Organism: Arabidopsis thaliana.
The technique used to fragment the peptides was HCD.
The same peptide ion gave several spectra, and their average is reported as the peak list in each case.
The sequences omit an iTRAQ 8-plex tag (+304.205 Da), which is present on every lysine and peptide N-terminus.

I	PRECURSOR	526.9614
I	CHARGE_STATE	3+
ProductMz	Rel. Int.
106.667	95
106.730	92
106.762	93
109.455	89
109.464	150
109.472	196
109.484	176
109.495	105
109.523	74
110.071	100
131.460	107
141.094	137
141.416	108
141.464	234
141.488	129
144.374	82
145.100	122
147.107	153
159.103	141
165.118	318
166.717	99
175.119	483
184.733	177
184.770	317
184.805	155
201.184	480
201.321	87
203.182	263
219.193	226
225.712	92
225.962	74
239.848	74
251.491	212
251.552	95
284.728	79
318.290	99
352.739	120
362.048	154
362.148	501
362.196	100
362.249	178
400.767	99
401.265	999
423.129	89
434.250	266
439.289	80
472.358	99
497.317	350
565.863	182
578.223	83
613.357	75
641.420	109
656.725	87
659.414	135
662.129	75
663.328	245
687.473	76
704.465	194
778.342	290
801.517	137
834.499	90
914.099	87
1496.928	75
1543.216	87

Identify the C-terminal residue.
Arginine [R].

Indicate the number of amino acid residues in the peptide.
8 amino acid residues.

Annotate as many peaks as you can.
* 401.265 = y4²⁺
* 175.119 = y1
* 778.342 = b4
* 434.250 = b1
* 663.328 = b3
* 704.465 = y3
* 801.517 = y4
* 352.739 = y3²⁺

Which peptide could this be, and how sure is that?
* ENDDPPKR: 0.99